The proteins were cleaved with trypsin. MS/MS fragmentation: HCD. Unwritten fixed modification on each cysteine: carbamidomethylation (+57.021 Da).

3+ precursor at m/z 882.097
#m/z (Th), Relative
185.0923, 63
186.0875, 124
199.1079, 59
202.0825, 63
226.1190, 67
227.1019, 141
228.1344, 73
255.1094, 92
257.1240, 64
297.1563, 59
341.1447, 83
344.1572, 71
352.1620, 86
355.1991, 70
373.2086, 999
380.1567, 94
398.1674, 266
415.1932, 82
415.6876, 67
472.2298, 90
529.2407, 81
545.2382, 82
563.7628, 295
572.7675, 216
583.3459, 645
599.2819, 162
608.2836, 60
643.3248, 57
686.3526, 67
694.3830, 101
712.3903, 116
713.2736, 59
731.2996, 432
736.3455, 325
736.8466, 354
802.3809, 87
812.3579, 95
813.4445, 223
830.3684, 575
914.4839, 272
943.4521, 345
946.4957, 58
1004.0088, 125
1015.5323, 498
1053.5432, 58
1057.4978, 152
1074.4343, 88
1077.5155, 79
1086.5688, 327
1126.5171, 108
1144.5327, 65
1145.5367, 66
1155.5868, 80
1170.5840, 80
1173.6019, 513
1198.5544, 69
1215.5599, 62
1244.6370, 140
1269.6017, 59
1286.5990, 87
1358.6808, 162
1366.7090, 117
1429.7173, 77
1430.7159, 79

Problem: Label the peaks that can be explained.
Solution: {"373.2086": "y3", "583.3459": "y5", "830.3684": "b9", "1173.6019": "y11", "1015.5323": "y9", "731.2996": "b8", "943.4521": "b10", "1086.5688": "y10", "914.4839": "y8", "398.1674": "b5", "1358.6808": "y13", "1057.4978": "b11", "227.1019": "internal-EP", "1244.6370": "y12", "186.0875": "internal-AN", "712.3903": "y6", "1126.5171": "b12-H2O", "694.3830": "y6-H2O", "812.3579": "b9-H2O", "380.1567": "b5-H2O", "1286.5990": "b14", "545.2382": "b6", "1155.5868": "y11-H2O", "1430.7159": "y14 iso1", "1429.7173": "y14", "228.1344": "internal-LN", "344.1572": "internal-NSAA", "355.1991": "y3-H2O", "226.1190": "b3", "1145.5367": "b12 iso1", "1144.5327": "b12", "257.1240": "internal-AAN", "202.0825": "internal-NS", "1215.5599": "b13", "199.1079": "internal-EP-CO"}

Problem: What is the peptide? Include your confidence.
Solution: PAGGDFGEVLNSAANASATTTEPLPEK
How sure: very strong

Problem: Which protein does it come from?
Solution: Tumor protein D52 (TPD52, P55327), residues 193 to 219.

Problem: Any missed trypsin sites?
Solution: Missed sites: 0.

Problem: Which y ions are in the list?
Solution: y3, y5, y6, y8, y9, y10, y11, y12, y13 and y14.